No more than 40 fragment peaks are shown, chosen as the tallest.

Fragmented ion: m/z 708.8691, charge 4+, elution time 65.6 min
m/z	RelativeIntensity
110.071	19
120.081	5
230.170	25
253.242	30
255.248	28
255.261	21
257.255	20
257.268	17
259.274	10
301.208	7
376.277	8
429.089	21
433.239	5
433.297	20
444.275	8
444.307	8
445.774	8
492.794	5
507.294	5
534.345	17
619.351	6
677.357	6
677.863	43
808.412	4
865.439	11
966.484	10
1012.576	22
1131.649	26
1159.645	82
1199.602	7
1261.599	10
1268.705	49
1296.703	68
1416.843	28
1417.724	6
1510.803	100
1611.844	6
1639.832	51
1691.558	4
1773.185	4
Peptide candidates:
  [+229.1629]-K[+229.1629]HGC[+57.0215]AFHVDEVQTGGGC[+57.0215]TGK[+229.1629], high
Theoretical neutral mass: 2831.4416 Da
Matched intensity: 63%
Cleavages seen: 11 of 19
Observed mass: 2831.447 Da
Ions assigned:
- 1510.803: b9
- 1159.645: b6
- 1296.703: b7
- 1639.832: b10
- 1268.705: a7
- 1131.649: a6
- 230.170: whole tag
- 1012.576: b5
- 433.297: y2
- 110.071: Imm-H
- 534.345: y3
- 865.439: y7
- 966.484: y8
- 376.277: y1
- 1611.844: a10
- 120.081: Imm-F
- 808.412: y6

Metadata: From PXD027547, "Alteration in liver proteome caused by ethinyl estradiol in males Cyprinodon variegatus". Sample species: Cyprinodon variegatus. The digesting enzyme was trypsin. Instrument | LTQ Orbitrap Elite.